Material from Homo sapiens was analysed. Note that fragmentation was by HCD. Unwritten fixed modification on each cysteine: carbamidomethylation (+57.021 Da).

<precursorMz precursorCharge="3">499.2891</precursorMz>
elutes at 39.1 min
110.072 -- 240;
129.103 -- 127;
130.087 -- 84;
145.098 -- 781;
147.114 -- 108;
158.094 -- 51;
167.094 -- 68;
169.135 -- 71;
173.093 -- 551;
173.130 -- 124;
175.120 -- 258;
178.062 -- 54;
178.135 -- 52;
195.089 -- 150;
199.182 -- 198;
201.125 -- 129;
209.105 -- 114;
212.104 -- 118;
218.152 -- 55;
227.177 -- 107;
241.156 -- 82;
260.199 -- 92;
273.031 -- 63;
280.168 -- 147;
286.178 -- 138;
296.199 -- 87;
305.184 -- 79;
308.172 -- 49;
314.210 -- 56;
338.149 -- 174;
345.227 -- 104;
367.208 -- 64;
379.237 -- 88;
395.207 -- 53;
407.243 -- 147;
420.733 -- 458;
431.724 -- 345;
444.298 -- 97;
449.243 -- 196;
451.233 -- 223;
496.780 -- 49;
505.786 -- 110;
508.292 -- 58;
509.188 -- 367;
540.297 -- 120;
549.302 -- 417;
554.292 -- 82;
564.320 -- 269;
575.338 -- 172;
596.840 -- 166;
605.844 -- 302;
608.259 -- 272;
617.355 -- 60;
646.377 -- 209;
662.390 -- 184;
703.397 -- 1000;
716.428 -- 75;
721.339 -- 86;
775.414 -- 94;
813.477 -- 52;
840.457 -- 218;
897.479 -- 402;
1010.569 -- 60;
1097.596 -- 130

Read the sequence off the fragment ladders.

Precursor record: m/z 499.2891 | charge 3+ | neutral mass 1494.845 Da.

y ions: C-terminus first, starting mass water plus a proton (19.018):
y1 175.120: +156.102 = R
y3 345.227: +170.107 = a gap (could be A + V, or G + L/I, in either order)
y4 444.298: +99.071 = V
y5 575.338: +131.040 = M
y6 646.377: +71.039 = A
y7 703.397: +57.020 = G
y8 840.457: +137.060 = H
y9 897.479: +57.022 = G
y10 1010.569: +113.090 = L/I
y11 1097.596: +87.027 = S
What is left from the last y ion to MH+: 398.26 = a gap, left open

b series read N-terminus first; origin at a proton (1.007):
b2 173.093: +172.086 = a gap (could be A + T, in either order)
b3 286.178: +113.085 = L/I

b 286.178 plus y 1097.596 differs from the neutral mass plus two protons by 113.09 = L/I

Putting the steps together: <172.086>LLSLGHGAMV<170.107>R. This is not a full sequence. Leu and Ile weigh the same, so both are written L.

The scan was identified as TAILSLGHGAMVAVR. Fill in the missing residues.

172.086 = TA (calculated 172.085)
170.107 = AV (calculated 170.106)
The peptide's calculated mass is 1494.834 Da.

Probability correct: 99%
Annotated peaks:
  175.120 y1 +R
  345.227 y3 +AV
  444.298 y4 +V
  575.338 y5 +M
  646.377 y6 +A
  703.397 y7 +G
  840.457 y8 +H
  420.733 y8++
  897.479 y9 +G
  449.243 y9++
  1010.569 y10 +L
  505.786 y10++
  1097.596 y11 +S
  549.302 y11++
  605.844 y12++ +L
  662.390 y13++ +I
  173.093 b2 +TA
  286.178 b3 +I
  158.094 y1-NH3
  540.297 y11-H2O++
  596.840 y12-H2O++
  145.098 a2
  167.094 int(GH-CO)
  173.130 int(LS-CO)
  195.089 int(GH)
  199.182 int(IL-CO)
  201.125 int(LS)
  227.177 int(IL)
  296.199 int(ILS-H2O)
  308.172 int(LGH)
  314.210 int(ILS)
  395.207 int(SLGH)
  110.072 immonium H